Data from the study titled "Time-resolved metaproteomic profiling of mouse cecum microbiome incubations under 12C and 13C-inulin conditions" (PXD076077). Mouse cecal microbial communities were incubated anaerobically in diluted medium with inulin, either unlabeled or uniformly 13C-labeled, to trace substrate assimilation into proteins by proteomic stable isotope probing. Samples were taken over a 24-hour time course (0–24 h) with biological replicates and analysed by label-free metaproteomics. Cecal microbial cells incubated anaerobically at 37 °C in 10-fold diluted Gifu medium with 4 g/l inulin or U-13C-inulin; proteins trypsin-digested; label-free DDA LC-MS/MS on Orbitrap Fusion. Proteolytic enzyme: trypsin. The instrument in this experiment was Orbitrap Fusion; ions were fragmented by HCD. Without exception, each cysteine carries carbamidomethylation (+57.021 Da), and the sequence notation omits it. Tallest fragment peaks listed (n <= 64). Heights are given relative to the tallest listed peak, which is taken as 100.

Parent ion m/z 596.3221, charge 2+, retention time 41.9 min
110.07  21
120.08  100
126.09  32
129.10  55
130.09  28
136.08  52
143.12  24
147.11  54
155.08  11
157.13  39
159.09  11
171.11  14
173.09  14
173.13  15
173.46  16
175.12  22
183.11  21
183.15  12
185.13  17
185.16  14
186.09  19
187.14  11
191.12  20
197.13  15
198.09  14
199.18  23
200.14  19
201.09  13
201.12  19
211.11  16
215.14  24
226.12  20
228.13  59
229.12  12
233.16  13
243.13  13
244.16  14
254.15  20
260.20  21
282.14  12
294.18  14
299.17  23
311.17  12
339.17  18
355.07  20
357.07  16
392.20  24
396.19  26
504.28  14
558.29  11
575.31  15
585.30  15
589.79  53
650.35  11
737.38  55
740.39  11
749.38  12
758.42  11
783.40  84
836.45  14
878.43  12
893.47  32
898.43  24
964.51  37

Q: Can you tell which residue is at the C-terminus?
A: K, lysine.

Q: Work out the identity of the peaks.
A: 147.11: y1 +K; 260.20: y2 +L; 650.35: y6; 737.38: y7 +S; 836.45: y8 +V; 893.47: y9 +G; 964.51: y10 +A; 228.13: b2 +LN; 299.17: b3 +A; 129.10: y1-H2O; 130.09: y1-NH3; 504.28: y4-H2O; 575.31: y5-H2O; 211.11: b2-NH3; 282.14: b3-NH3; 339.17: b4-NH3; 200.14: a2; 120.08: immonium F

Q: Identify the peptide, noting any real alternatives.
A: LNAGVSGADFLK
Match confidence: confident

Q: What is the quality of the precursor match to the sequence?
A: The calculated m/z equals 596.3220; accordingly, the error equals +0.1 ppm.